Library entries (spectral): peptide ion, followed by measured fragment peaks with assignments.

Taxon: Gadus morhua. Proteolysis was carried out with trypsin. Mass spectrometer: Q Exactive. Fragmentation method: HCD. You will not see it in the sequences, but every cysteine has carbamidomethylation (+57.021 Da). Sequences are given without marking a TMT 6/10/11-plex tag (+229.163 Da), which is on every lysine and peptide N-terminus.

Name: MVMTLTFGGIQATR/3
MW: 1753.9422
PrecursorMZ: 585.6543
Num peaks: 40
110.071 85
120.081 805 immonium F
125.238 60
125.277 59
158.092 87 y1-NH3
175.119 316 y1
197.564 65
221.128 176
230.170 355 intact tag
248.180 164
259.140 77 y2-NH3
262.118 62 int(FGG)
276.166 66 y2
333.215 58 a1
347.203 120 y3
361.210 248 b1
376.275 100
458.235 66 y4-NH3
460.278 468 b2
475.261 268 y4
588.345 82 y5
591.318 555 b3
634.375 62
645.367 290 y6
648.341 118 y12++
664.371 85 a4
674.356 340 b4-H2O
692.366 771 b4
702.388 999 y7
777.455 59 a5
781.443 73
787.439 93 b5-H2O
805.450 244 b5
849.456 411 y8
888.487 259 b6-H2O
906.499 118 b6
950.504 234 y9
1012.552 86
1014.563 79
1015.564 102
Estimated confidence: 99%